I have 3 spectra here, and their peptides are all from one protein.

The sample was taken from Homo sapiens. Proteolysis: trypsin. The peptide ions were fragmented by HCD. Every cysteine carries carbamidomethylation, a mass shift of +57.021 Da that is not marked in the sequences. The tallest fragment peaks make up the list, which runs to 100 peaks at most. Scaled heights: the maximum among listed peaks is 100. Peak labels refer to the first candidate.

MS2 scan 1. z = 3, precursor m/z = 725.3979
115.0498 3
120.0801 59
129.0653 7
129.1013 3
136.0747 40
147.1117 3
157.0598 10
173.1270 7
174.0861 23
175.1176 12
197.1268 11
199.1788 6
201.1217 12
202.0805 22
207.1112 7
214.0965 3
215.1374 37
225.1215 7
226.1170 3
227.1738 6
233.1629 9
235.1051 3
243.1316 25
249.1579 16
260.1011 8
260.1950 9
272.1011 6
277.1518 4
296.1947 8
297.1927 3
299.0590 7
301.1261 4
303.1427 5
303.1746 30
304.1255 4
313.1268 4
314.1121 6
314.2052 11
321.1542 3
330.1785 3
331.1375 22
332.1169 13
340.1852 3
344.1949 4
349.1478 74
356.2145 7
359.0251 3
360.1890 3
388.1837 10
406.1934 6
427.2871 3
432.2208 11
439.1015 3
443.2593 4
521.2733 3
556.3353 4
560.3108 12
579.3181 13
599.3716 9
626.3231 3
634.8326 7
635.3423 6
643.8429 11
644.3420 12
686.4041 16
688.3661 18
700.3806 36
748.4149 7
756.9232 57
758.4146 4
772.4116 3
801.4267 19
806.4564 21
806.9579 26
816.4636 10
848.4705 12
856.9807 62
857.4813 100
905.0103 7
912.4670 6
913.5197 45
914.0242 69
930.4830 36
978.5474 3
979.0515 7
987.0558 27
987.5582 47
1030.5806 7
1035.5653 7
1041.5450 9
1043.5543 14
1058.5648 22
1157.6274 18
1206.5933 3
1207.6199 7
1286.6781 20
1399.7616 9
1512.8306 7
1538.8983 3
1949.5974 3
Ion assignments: 175.1176 (y1+ +R), 303.1746 (y2+ +Q), 432.2208 (y3+ +E), 560.3108 (y4+ +K), 688.3661 (y5+ +Q), 816.4636 (y6+ +K), 1058.5648 (y8+ +QN), 1157.6274 (y9+ +V), 579.3181 (y9++), 1286.6781 (y10+ +E), 643.8429 (y10++), 1399.7616 (y11+ +I), 700.3806 (y11++), 1512.8306 (y12+ +L), 756.9232 (y12++), 806.4564 (y13++ +V), 856.9807 (y14++ +T), 913.5197 (y15++ +I), 987.0558 (y16++ +F), 1030.5806 (y17++ +S), 202.0805 (b2+ +NS), 349.1478 (b3+ +F), 1041.5450 (y8-NH3+), 521.2733 (y8-NH3++), 634.8326 (y10-H2O++), 748.4149 (y12-NH3++), 848.4705 (y14-NH3++), 905.0103 (y15-NH3++), 978.5474 (y16-NH3++), 331.1375 (b3-H2O+), 332.1169 (b3-NH3+), 644.3420 (b6-H2O+), 174.0861 (a2+), 321.1542 (a3+), 173.1270 (internal TV-CO), 197.1268 (internal IT-H2O), 199.1788 (internal LI-CO), 201.1217 (internal TV), 207.1112 (internal SF-CO), 215.1374 (internal IT), 225.1215 (internal IE-H2O), 227.1738 (internal LI), 235.1051 (internal SF), 243.1316 (internal IE), 296.1947 (internal ITV-H2O), 314.2052 (internal ITV), 356.2145 (internal LIE), 427.2871 (internal ITVL), 120.0801 (Imm-F), 806.9579 (y13++ M+1), 857.4813 (y14++ M+1), 914.0242 (y15++ M+1), 979.0515 (y16-NH3++ M+1), 987.5582 (y16++ M+1)
First choice: NSFITVLIEVQNKQKEQR
Conf.: 99%

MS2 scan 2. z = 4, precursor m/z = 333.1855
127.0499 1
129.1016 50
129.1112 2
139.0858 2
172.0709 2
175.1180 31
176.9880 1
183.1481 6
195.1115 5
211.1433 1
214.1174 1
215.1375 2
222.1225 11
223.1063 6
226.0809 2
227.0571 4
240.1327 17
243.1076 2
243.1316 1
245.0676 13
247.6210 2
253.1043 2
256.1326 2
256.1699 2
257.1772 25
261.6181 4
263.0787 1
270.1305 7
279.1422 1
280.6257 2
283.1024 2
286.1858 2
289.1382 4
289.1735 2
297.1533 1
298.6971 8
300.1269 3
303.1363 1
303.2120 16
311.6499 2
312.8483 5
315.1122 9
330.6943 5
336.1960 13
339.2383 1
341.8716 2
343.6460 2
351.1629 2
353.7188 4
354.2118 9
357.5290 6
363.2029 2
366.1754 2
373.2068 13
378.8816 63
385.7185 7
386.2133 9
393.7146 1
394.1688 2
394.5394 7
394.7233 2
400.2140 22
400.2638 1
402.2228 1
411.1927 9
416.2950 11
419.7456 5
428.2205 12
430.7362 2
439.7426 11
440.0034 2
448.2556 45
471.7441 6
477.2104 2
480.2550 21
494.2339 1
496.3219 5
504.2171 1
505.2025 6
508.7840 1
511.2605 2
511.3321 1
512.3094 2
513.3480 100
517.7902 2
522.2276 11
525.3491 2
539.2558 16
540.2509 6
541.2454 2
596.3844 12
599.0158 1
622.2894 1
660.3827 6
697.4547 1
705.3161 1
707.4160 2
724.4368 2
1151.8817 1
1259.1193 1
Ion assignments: 175.1180 (y1+ +R), 303.2120 (y2+ +K), 416.2950 (y3+ +L), 513.3480 (y4+ +P), 257.1772 (y4++), 660.3827 (y5+ +M[+15.9949]), 330.6943 (y5++), 394.7233 (y6++ +Q), 480.2550 (y8++ +GN), 363.2029 (y9+++ +K), 243.1316 (b2+ +IE), 286.1858 (y2-NH3+), 496.3219 (y4-NH3+), 596.3844 (y5-CH4SO+), 298.6971 (y5-CH4SO++), 724.4368 (y6-CH4SO+), 386.2133 (y6-NH3++), 448.2556 (y8-CH4SO++), 471.7441 (y8-NH3++), 215.1375 (a2+), 300.1269 (internal GNQ), 339.2383 (internal PLK), 428.2205 (internal KGNQ), 129.1112 (Imm-R)
First choice: IEKGNQM[+15.9949]PLKR
Conf.: 99%

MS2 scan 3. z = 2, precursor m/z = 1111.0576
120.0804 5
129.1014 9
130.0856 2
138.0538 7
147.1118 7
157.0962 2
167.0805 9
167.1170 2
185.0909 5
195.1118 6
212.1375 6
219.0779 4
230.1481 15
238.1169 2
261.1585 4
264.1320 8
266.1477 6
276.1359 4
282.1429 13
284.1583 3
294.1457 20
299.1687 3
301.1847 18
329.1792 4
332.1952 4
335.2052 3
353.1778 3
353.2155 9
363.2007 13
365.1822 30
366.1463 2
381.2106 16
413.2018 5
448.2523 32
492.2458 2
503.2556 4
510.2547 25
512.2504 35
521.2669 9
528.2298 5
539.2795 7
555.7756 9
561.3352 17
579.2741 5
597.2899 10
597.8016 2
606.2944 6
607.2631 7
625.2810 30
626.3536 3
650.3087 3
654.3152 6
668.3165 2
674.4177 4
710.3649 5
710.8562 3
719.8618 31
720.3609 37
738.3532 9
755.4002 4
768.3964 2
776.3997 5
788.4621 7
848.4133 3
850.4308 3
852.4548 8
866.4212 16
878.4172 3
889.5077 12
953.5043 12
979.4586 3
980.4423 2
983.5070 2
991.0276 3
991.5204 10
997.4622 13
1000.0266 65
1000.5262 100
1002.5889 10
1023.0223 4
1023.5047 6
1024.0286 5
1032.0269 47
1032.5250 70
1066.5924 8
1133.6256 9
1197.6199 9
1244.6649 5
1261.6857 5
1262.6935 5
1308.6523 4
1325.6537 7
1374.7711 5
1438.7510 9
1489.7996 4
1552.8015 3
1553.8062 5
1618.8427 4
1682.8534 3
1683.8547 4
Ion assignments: 147.1118 (y1+ +K), 294.1457 (y2+ +M[+15.9949]), 365.1822 (y3+ +A), 512.2504 (y4+ +F), 852.4548 (y7+ +NIL), 953.5043 (y8+ +T), 1066.5924 (y9+ +L), 1197.6199 (y10+ +M), 1438.7510 (y12+ +LQ), 1553.8062 (y13+ +D), 1682.8534 (y14+ +E), 983.5070 (y17++ +PSV), 1032.0269 (y18++ +P), 353.1778 (b4+), 539.2795 (b6+ +SV), 668.3165 (b7+ +E), 129.1014 (y1-H2O+), 130.0856 (y1-NH3+), 230.1481 (y2-CH4SO+), 276.1359 (y2-H2O+), 301.1847 (y3-CH4SO+), 448.2523 (y4-CH4SO+), 561.3352 (y5-CH4SO+), 674.4177 (y6-CH4SO+), 788.4621 (y7-CH4SO+), 889.5077 (y8-CH4SO+), 1002.5889 (y9-CH4SO+), 1133.6256 (y10-CH4SO+), 1261.6857 (y11-CH4SO+), 1308.6523 (y11-NH3+), 1374.7711 (y12-CH4SO+), 1489.7996 (y13-CH4SO+), 768.3964 (y13-H2O++), 1618.8427 (y14-CH4SO+), 1000.0266 (y18-CH4SO++), 1023.0223 (y18-H2O++), 1023.5047 (y18-NH3++), 238.1169 (b3-H2O+), 521.2669 (b6-H2O+), 650.3087 (b7-H2O+), 878.4172 (b9-H2O+), 264.1320 (internal SPP-H2O), 266.1477 (internal PSV-H2O), 282.1429 (internal SPP), 284.1583 (internal PSV), 329.1792 (internal LTN), 332.1952 (internal LFA), 366.1463 (internal FAM[+15.9949]), 381.2106 (internal PPSV), 413.2018 (internal PSVE), 510.2547 (internal PPSVE), 528.2298 (internal PSVED), 625.2810 (internal PPSVED), 120.0804 (Imm-F), 1000.5262 (y18-CH4SO++ M+1), 1032.5250 (y18++ M+1), 1262.6935 (y11-CH4SO+ M+1), 1683.8547 (y14+ M+1)
First choice: ASPPSVEDLQMLTNILFAM[+15.9949]K
Conf.: 99%

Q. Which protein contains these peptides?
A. Fasciculation and elongation protein zeta-1 (FEZ1, Q99689).

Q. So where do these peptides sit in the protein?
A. NSFITVLIEVQNKQKEQR (268-285), IEKGNQMPLKR (304-314), ASPPSVEDLQMLTNILFAMK (352-371).

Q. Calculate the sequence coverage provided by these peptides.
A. 12%, that is 49 of 392 residues.